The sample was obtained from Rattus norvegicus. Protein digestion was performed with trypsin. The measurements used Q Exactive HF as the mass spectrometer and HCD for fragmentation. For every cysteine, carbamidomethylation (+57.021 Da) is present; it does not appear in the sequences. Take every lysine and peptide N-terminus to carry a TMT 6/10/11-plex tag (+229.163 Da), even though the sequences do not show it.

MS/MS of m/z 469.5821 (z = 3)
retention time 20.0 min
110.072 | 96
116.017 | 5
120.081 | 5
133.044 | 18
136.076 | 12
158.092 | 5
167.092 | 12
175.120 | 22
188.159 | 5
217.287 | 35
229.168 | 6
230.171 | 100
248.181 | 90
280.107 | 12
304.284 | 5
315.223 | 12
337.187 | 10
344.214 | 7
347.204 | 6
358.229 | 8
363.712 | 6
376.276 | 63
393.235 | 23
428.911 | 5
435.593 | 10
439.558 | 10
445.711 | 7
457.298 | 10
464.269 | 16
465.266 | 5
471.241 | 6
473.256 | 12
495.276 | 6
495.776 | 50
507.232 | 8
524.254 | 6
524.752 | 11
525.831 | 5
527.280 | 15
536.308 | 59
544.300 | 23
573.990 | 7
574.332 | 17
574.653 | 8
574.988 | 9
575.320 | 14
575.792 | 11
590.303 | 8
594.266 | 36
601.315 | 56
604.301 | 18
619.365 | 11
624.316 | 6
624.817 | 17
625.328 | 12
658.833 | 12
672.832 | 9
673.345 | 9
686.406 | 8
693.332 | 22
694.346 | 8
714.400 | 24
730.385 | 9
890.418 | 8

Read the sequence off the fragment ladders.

The precursor ion (m/z 469.5821, charge 3+) has a neutral mass of 1405.724 Da.

Start at 19.018 (water plus a proton) and follow the y series from the C-terminus:
y1 175.120: +156.102 = R
y3 347.204: +172.084 = a gap that could be A + T
y4 507.232: +160.028 = C(+57.02)
y5 594.266: +87.034 = S
y6 693.332: +99.066 = V
Mass difference, last y ion to MH+: 713.40 = an unassigned stretch

b series, reading in from the N-terminus, initial value a proton (1.007):
b1 344.214: +343.207 = N with the terminal +229.16
b2 473.256: +129.042 = E
b3 544.300: +71.044 = A
b4 601.315: +57.015 = G
b5 714.400: +113.085 = L/I

The steps fix NEAGLVSC(172.084 Da)R, where a mass stands for residues that they leave open. L stands for leucine or isoleucine, which have the same mass.

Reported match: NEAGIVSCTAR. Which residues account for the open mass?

TA weighs 172.085, for the gap of 172.084.
The whole peptide comes to 1405.719 Da, against 1405.724 measured.

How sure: firm
Marked peaks:
ion	m/z
y1	175.120
y3	347.204
y4	507.232
y5	594.266
y6	693.332
b1	344.214
b2	473.256
b3	544.300
b4	601.315
b5	714.400
y1-NH3	158.092
a5	686.406
immonium C(cam)	133.044
cleaved tag	230.171